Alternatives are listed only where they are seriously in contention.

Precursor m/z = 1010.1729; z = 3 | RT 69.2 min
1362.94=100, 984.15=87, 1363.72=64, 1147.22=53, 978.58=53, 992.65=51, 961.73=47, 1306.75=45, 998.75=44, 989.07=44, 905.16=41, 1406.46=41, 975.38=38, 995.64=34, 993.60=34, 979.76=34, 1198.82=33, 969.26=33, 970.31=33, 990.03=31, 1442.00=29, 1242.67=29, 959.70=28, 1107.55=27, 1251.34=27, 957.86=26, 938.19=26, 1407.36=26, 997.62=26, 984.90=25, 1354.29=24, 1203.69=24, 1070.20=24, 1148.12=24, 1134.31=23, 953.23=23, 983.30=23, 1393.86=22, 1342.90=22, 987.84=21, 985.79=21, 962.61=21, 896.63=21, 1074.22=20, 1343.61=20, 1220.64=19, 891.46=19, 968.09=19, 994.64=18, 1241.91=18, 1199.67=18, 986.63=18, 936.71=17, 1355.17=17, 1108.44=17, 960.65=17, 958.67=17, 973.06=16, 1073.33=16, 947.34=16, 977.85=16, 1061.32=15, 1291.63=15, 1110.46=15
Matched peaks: y8 = 891.46 | y9 = 978.58 | y10 = 1107.55 | y11 = 1220.64 | y12 = 1291.63 | b8 = 997.62 | b9 = 1110.46 | b15++ = 905.16 | b16++ = 961.73 | b19++ = 1134.31 | b20++ = 1198.82 | b23++ = 1362.94 | b24++ = 1406.46 | b25++ or y25-H2O++ = 1442.00 | y9 13C = 979.76 | y10 13C = 1108.44
Best match: QLEDNIQRLEQEIQALESEESQISAK
ID confidence: 99%
Alternatives: none
Mods: none
Elemental formula: C126H210N36O50
Monoisotopic mass: 3027.4997 Da
Mass error: -0.9 ppm
Matched intensity: 29%
Cleavages seen: 11 of 25
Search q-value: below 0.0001
Protein match: PALM2-AKAP2 fusion protein (Pakap, O54931)
Organism: Mus musculus
Observed mass: 3027.497 Da
Order not fixed by the main ion series: Q1-R8, E10-Q14, S21-I23, A25-K26

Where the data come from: Derived from Mus musculus. The digesting enzyme was trypsin. MS instrument: Orbitrap Fusion ETD | fragmentation: CID. Fragment masses are of low resolution, good to about 0.5 m/z.